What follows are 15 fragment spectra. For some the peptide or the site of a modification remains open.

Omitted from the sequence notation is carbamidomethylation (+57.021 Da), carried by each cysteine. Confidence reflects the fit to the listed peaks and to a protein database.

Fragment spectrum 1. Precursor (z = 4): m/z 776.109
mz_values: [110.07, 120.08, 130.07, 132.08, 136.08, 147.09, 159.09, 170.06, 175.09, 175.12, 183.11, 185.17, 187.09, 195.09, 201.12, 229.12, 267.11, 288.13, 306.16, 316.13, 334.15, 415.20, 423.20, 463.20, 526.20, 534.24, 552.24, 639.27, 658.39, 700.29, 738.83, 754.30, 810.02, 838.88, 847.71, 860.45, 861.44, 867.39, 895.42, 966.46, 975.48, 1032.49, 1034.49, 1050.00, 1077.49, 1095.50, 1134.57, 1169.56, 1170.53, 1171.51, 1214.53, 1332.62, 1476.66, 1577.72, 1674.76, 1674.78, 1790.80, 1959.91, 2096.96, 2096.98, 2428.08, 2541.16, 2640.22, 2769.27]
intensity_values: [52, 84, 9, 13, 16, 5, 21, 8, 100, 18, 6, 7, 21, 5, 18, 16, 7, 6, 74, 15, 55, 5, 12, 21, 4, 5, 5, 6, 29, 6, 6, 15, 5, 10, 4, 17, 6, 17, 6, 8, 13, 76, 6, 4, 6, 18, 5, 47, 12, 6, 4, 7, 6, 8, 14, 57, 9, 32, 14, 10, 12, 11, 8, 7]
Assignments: -
Top hit: no confident match

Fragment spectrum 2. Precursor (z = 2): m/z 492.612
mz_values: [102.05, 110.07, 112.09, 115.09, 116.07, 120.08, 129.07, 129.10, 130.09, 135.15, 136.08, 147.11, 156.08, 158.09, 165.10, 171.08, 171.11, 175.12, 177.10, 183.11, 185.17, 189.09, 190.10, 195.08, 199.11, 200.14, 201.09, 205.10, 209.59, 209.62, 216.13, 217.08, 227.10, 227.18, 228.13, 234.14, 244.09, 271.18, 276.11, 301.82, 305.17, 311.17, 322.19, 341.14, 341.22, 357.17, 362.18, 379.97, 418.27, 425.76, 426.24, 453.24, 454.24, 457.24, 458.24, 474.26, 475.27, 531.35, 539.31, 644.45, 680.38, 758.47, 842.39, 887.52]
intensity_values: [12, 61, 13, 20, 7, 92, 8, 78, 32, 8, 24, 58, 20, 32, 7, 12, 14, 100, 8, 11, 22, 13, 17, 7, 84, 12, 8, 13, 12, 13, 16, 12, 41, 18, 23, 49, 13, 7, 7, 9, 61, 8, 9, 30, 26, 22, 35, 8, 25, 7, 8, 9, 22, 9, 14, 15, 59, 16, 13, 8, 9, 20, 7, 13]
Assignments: -
Top hit: not identified

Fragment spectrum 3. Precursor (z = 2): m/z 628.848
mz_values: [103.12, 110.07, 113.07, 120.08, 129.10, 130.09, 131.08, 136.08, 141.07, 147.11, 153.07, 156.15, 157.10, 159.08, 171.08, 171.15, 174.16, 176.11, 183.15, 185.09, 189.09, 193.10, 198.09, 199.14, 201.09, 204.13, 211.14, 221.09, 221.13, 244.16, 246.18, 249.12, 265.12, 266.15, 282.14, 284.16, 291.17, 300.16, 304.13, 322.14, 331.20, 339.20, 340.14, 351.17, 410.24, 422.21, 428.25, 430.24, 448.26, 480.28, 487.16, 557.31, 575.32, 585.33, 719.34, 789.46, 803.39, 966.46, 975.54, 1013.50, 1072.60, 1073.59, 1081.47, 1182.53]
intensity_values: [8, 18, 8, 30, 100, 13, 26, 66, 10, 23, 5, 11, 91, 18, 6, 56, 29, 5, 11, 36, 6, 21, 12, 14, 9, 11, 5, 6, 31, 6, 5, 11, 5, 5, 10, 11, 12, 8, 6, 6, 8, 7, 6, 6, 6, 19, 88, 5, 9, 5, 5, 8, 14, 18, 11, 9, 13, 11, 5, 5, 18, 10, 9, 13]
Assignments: -
Top hit: no confident match

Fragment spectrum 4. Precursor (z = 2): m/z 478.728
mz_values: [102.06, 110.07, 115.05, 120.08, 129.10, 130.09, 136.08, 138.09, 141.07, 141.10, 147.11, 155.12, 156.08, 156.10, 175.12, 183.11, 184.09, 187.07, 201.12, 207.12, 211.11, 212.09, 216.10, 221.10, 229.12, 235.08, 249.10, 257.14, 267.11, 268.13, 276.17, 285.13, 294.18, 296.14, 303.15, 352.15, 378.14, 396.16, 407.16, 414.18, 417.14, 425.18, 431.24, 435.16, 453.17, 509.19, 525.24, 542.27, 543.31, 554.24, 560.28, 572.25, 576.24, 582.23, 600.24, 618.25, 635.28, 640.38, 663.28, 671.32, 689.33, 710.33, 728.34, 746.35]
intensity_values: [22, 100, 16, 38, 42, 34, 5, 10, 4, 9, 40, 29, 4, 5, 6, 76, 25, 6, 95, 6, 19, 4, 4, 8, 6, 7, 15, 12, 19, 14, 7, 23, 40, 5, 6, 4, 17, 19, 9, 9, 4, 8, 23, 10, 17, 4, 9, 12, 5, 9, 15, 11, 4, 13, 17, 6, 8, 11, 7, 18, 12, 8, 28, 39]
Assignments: -
Top hit: unidentified

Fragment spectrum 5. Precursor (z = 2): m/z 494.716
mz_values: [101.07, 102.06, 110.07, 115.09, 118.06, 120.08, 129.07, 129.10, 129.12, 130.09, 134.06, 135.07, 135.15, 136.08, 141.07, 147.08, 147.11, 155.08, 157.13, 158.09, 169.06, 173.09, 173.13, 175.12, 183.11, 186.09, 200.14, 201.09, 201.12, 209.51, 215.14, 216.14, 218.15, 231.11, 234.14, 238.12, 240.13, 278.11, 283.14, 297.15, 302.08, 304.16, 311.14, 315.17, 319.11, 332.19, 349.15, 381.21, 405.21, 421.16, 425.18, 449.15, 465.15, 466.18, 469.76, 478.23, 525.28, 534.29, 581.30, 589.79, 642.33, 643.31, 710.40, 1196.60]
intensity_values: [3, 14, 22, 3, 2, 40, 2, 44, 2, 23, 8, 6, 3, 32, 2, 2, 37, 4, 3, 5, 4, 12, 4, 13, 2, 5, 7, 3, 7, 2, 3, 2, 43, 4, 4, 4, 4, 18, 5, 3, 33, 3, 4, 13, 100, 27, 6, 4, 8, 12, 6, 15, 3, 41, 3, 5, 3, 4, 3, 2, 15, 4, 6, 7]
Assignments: -
Top hit: unknown

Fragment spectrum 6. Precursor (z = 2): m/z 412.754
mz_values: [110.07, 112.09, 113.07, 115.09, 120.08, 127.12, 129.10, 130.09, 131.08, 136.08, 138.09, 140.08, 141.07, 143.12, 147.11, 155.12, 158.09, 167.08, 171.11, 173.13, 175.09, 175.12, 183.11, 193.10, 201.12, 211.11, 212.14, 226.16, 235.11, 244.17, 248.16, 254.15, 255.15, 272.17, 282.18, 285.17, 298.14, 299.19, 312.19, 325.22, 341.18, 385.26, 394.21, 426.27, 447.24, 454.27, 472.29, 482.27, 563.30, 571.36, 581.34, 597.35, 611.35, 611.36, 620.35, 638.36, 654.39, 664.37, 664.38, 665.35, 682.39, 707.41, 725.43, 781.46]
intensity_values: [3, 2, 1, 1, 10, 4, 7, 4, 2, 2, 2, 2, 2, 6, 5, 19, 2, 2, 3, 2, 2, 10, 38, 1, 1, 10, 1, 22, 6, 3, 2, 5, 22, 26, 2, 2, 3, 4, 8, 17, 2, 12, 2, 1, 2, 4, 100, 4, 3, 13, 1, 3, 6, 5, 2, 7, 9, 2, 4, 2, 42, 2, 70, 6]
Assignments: -
Top hit: unassigned

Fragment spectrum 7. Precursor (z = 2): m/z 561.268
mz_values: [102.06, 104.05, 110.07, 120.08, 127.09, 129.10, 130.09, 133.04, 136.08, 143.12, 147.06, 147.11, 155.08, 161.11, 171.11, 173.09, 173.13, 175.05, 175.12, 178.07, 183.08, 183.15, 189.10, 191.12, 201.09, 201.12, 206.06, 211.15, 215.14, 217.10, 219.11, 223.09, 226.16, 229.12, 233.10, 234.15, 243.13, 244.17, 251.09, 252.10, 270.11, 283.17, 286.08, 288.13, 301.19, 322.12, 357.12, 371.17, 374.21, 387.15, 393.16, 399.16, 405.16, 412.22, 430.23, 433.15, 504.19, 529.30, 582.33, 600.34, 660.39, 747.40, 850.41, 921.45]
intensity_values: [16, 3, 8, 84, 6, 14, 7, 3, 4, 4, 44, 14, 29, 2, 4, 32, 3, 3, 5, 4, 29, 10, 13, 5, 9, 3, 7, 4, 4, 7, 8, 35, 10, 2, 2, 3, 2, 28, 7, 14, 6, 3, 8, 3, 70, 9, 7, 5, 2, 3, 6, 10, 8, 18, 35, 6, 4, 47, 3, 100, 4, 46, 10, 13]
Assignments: -
Top hit: unidentified

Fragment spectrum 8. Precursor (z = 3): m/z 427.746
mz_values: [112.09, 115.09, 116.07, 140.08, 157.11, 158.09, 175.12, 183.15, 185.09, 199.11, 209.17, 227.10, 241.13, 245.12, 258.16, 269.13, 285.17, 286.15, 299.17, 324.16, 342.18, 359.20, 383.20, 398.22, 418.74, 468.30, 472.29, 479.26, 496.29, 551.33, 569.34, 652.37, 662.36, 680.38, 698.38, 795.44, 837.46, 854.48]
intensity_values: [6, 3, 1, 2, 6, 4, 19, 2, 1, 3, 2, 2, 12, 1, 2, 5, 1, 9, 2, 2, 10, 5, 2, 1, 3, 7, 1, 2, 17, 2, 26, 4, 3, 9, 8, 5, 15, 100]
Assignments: -
Top hit: unknown

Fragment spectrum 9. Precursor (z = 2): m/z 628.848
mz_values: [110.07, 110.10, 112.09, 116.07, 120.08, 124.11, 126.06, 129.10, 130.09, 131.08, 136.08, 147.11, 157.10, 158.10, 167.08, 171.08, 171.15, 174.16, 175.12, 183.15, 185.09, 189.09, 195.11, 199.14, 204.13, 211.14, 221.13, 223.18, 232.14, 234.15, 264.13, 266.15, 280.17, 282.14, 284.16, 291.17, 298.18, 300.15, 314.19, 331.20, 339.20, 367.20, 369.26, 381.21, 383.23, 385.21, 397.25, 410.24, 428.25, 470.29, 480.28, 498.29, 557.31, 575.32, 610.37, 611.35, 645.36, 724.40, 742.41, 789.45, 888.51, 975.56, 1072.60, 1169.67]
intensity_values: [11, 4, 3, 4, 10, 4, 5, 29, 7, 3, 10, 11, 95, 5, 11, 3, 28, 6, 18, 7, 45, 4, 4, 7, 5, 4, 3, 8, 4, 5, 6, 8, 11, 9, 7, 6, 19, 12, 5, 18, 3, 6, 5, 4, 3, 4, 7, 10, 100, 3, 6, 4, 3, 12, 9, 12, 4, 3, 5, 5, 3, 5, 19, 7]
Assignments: -
Top hit: not identified

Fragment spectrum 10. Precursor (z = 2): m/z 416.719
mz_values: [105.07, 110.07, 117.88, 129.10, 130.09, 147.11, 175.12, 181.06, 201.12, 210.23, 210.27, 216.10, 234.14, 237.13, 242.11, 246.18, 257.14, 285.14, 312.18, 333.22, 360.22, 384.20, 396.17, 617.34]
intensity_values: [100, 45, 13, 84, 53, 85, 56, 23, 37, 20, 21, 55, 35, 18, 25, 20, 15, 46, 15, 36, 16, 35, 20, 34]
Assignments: -
Top hit: unidentified

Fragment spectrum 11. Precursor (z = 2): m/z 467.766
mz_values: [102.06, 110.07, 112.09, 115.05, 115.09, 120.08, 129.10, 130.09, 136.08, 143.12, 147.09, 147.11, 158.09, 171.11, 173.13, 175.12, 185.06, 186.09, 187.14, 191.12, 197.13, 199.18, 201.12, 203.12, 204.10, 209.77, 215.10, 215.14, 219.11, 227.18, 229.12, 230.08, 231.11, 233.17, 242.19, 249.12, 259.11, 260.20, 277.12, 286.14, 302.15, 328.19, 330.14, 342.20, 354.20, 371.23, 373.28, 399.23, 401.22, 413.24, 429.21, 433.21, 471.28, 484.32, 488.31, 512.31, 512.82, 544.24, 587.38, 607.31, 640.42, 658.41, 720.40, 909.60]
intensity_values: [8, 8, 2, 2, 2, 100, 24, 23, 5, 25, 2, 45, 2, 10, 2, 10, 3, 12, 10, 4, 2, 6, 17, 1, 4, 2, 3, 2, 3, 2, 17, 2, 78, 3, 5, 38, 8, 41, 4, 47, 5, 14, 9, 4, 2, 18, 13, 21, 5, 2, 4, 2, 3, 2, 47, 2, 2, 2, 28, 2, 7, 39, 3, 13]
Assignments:
- y(1), 147.11
- y(2), 260.20
- y(3), 373.28
- y(4), 488.31
- y(5), 587.38
- y(6), 658.41
- b(2), 277.12
- y(1)-H2O, 129.10
- y(1)-NH3, 130.09
- y(2)-H2O, 242.19
- y(4)-NH3, 471.28
- b(2)-H2O, 259.11
- b(3)-H2O, 330.14
- b(4)-H2O, 429.21
- b(5)-H2O, 544.24
- a(1), 102.06
- a(2), 249.12
- AV-CO internal, 143.12
- AV internal, 171.11
- FA-CO internal, 191.12
- II-CO internal, 199.18
- DI-CO internal, 201.12
- VD internal, 215.10
- FA internal, 219.11
- II internal, 227.18
- DI internal, 229.12
- AVD internal, 286.14
- VDI internal, 328.19
- DII internal, 342.20
- AVDI internal, 399.23
- FAVD internal, 433.21
- F immonium, 120.08
Top hit: EFAVDIIK (95%)
Mods: none; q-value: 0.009; Protein match: inorganic diphosphatase (Ppa1, Q499R7); Position in protein: 256-263; Protein's organism: Rattus norvegicus

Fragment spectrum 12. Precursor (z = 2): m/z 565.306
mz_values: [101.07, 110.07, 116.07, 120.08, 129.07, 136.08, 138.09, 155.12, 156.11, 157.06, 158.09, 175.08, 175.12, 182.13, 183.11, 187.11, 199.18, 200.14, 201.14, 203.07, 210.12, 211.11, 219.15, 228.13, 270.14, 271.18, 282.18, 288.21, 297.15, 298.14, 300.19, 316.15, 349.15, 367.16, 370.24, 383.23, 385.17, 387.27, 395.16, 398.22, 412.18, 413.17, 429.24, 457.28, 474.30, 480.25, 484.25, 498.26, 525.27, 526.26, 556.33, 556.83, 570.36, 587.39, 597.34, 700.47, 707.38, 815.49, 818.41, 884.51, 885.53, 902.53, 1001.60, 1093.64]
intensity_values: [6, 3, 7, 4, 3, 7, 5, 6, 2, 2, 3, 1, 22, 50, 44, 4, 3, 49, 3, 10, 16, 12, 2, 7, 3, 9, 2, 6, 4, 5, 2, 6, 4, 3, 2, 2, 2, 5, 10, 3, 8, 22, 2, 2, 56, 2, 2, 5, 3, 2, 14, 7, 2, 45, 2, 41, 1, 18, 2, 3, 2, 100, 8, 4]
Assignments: -
Top hit: no confident match

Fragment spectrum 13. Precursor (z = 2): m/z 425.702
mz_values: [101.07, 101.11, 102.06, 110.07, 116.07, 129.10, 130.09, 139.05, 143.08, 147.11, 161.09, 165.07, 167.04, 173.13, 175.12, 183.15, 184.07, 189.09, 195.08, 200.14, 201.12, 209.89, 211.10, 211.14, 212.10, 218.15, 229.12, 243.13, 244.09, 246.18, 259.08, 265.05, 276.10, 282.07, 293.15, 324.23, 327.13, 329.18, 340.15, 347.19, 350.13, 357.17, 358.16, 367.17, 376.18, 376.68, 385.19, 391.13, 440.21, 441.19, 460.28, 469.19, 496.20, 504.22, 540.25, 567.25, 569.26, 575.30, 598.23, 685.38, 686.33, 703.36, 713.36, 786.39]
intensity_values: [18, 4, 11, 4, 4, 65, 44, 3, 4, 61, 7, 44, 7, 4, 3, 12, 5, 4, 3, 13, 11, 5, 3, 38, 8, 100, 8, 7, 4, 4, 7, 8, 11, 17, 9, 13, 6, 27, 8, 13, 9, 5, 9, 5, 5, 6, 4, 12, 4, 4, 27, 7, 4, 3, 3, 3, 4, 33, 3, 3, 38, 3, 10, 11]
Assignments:
- y(1), 147.11
- y(2), 218.15
- y(3), 347.19
- y(4), 460.28
- y(5), 575.30
- b(3), 276.10
- b(4), 391.13
- b(5), 504.22
- y(1)-H2O, 129.10
- y(1)-NH3, 130.09
- y(2)-H2O, 200.14
- y(2)-NH3, 201.12
- y(3)-H2O, 329.18
- DL internal, 229.12
- LE internal, 243.13
- DLE-H2O internal, 340.15
- DLE internal, 358.16
- K immonium, 101.11
- E immonium, 102.06
Top hit: MSGDLEAK (75%)

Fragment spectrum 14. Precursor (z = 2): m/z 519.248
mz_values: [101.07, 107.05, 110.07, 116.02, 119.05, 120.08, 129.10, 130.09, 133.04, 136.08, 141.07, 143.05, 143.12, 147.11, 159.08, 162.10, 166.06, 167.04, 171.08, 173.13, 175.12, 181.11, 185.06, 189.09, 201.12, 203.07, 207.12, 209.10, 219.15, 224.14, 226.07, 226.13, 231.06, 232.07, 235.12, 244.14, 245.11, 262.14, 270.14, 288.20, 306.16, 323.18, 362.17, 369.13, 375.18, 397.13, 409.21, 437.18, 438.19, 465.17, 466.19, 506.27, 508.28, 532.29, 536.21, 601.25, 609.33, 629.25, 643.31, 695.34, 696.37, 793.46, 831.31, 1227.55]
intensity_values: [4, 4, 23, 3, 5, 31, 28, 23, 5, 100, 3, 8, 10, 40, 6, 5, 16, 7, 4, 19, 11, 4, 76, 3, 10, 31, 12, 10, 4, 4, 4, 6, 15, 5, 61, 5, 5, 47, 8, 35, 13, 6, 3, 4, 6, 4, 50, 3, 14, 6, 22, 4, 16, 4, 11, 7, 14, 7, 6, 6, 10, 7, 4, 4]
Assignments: -
Top hit: no reliable match

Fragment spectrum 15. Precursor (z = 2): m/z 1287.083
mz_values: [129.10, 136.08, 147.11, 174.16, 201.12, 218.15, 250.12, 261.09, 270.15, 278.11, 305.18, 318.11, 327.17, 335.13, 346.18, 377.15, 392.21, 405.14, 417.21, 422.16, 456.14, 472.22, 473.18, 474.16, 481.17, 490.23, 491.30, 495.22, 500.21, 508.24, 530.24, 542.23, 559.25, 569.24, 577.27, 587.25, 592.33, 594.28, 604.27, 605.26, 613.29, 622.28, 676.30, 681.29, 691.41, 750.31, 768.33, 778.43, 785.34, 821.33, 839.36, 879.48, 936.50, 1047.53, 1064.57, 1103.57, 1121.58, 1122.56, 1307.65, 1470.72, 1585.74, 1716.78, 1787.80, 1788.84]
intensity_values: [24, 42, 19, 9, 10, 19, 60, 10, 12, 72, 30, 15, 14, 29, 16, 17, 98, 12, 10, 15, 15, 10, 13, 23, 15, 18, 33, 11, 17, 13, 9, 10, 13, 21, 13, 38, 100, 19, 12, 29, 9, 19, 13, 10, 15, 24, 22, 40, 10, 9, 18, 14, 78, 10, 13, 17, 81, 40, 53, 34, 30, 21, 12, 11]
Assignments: -
Top hit: unknown

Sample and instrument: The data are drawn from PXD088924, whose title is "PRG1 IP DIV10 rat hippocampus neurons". Species sampled: Rattus norvegicus. Protease for the digest: trypsin. Tandem mass spectra were obtained on Q Exactive HF-X. Fragment m/z values are singly charged equivalents where a charge could be assigned, and as recorded otherwise.